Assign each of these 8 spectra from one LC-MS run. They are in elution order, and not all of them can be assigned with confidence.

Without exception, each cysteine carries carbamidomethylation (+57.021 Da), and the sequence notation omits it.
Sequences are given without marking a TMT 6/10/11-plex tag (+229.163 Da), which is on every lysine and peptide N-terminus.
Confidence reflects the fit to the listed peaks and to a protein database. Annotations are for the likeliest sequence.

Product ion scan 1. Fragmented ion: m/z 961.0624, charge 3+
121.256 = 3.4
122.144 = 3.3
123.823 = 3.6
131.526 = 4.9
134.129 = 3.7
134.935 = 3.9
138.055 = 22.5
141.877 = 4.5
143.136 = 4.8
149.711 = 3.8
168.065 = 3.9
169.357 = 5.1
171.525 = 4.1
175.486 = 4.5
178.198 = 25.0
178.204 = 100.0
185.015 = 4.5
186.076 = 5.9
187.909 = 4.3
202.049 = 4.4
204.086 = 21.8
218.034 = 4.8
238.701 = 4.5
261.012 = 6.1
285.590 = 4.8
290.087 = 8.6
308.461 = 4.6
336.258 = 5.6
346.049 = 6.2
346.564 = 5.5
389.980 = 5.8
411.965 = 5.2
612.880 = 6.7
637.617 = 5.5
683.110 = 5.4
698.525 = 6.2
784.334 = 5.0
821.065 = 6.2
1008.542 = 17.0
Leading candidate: unknown

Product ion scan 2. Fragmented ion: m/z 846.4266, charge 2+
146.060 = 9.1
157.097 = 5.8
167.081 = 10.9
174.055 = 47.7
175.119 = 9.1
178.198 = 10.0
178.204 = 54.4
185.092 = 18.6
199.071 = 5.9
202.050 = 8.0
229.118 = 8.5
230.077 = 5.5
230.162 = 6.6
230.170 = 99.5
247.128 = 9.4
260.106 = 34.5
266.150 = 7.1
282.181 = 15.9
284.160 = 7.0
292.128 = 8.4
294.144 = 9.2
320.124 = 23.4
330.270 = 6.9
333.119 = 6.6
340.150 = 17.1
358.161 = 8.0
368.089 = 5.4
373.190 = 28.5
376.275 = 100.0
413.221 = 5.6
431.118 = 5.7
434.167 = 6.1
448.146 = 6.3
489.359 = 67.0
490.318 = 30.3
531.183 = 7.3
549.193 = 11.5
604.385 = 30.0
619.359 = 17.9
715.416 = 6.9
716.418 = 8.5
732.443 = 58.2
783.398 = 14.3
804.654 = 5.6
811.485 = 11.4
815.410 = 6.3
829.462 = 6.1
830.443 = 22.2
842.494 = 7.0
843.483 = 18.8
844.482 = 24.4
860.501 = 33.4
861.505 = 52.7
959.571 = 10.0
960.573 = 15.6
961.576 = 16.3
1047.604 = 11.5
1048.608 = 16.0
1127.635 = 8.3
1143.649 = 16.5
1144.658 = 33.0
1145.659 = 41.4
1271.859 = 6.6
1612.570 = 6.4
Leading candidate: no confident match

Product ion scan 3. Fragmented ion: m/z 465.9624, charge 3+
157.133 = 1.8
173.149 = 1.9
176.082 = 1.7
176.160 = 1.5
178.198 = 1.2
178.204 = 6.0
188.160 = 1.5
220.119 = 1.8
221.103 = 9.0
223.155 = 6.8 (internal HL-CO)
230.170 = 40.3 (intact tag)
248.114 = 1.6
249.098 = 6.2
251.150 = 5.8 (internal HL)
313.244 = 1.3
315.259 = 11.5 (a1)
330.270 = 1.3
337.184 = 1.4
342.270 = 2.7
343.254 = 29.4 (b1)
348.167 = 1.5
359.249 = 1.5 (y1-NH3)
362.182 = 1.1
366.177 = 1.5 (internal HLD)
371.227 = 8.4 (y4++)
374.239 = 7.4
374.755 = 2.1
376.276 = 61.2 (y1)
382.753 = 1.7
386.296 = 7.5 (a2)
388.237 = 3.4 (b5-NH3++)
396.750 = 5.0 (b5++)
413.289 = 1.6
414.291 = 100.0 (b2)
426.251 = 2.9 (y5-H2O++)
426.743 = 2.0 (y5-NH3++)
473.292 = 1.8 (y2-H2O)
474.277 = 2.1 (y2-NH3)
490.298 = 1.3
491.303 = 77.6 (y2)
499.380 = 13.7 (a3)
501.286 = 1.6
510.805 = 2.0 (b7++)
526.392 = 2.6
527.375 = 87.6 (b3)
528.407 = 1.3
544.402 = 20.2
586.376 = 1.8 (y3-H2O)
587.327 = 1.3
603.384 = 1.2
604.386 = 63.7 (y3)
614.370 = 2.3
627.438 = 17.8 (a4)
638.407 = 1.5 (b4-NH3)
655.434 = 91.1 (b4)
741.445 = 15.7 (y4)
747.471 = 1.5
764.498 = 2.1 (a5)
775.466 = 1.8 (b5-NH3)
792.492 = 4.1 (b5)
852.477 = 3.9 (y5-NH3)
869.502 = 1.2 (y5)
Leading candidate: IAIQHLDK
Certainty: almost certain
Other candidates: nothing close

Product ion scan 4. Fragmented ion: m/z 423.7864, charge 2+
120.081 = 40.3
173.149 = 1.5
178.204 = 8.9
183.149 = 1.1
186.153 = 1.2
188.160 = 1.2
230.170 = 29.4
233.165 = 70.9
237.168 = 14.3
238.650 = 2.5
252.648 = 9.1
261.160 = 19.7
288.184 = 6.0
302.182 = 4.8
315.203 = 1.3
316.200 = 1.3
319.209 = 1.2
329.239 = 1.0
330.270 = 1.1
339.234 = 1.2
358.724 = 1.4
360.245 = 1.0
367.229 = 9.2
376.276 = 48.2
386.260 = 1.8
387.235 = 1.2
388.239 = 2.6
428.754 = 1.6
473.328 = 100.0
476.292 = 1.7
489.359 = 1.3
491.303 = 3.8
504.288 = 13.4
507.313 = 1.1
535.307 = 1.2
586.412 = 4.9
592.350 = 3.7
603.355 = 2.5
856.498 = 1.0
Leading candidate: no confident match

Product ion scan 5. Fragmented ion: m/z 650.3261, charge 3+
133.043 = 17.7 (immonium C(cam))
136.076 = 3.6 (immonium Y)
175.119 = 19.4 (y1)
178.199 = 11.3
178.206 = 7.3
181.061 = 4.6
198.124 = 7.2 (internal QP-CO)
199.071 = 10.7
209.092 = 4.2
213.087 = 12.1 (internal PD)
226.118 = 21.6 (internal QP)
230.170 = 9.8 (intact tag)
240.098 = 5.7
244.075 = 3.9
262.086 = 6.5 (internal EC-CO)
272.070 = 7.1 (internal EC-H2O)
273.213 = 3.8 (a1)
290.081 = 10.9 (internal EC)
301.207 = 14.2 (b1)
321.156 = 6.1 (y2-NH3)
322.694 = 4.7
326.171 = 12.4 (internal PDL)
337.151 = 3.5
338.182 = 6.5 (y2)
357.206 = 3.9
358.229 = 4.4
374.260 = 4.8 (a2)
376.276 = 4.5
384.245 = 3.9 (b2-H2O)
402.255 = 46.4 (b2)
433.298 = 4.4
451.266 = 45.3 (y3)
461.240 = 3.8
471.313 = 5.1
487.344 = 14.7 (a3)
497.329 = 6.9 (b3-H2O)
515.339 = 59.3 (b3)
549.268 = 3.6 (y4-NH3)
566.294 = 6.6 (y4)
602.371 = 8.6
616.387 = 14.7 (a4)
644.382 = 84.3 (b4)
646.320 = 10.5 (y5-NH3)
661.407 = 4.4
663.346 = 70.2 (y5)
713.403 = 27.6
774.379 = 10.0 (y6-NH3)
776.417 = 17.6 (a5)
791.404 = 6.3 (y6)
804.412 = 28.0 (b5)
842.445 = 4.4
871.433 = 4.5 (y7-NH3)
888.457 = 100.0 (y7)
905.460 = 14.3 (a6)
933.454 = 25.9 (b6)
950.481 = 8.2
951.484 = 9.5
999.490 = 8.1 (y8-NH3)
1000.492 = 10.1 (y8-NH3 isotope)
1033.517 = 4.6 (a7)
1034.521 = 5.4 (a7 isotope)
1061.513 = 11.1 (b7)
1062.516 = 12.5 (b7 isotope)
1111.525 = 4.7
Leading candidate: ATIECEQPQPDLYR
Certainty: almost certain
Other candidates: nothing close

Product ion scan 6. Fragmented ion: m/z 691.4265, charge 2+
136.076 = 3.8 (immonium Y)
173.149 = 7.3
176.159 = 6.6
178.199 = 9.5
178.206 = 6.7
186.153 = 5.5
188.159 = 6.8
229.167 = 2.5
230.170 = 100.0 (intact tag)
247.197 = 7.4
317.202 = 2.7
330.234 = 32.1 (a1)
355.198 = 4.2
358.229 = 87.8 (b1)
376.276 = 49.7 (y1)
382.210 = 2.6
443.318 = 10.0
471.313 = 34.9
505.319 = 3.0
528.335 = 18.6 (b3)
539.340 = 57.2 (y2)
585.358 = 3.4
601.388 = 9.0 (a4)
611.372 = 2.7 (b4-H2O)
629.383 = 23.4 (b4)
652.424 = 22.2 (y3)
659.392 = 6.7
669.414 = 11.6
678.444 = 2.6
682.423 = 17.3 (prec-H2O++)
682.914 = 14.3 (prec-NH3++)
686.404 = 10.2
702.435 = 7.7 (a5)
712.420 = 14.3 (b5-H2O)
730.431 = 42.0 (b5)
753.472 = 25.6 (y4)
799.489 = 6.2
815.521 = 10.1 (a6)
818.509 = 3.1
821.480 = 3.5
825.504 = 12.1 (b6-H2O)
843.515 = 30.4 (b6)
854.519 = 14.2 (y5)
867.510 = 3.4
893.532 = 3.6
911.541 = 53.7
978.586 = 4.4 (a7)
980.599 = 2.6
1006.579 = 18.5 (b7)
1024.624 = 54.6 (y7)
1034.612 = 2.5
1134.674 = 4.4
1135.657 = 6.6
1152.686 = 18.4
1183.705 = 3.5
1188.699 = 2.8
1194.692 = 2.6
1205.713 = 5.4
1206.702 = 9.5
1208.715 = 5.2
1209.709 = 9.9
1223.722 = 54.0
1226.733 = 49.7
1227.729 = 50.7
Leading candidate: QVATTIYK
Certainty: more likely than not
Other candidates: nothing close

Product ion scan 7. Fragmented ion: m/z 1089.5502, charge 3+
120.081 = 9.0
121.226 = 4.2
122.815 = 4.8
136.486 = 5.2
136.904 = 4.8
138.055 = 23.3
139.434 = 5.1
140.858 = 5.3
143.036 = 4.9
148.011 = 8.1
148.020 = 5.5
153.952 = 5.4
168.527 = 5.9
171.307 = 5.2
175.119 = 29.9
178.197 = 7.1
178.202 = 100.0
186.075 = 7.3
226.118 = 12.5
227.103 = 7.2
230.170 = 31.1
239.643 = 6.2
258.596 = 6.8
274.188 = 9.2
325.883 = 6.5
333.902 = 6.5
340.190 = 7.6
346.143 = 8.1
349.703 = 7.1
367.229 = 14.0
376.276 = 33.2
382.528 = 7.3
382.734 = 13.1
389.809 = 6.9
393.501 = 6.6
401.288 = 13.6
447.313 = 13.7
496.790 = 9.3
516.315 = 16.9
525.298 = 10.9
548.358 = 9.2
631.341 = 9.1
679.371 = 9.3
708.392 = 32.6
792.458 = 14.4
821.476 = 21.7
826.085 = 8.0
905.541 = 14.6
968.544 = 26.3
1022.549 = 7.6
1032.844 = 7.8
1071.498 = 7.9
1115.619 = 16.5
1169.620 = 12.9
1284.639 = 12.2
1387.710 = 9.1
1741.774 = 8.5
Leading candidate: unknown

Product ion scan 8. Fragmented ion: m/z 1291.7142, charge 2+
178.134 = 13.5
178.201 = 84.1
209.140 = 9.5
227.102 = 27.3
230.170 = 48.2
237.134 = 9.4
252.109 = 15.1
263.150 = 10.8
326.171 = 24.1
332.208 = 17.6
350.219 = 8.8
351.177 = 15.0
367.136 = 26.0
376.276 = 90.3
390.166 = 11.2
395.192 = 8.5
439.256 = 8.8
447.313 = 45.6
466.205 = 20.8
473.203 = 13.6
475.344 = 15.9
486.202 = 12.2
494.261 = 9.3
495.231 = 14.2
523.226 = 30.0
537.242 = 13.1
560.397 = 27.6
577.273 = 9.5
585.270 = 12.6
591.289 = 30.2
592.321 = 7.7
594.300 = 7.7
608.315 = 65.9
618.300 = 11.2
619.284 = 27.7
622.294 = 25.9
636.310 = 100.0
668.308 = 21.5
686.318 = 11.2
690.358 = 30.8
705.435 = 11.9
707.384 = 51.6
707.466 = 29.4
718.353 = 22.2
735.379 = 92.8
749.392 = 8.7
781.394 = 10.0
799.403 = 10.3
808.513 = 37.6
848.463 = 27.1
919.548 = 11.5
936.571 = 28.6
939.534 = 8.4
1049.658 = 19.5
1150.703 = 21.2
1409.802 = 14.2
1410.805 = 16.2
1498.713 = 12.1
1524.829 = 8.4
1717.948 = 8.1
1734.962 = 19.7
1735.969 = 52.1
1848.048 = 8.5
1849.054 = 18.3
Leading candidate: no confident match

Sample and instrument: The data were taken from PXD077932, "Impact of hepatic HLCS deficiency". The sample material stems from Mus musculus. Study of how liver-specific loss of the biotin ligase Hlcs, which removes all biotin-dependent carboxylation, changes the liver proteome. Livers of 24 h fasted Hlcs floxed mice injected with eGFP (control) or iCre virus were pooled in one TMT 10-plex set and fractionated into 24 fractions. Conditions of this sample: run type: fraction series; material: liver; genotype: Hlcs floxed; time: 24 h fasted; tmt mix: eGFP-injected control and iCre-injected Hlcs liver knockout; fraction: 10. Digested with trypsin. Data were collected with HCD fragmentation on Orbitrap Fusion Lumos.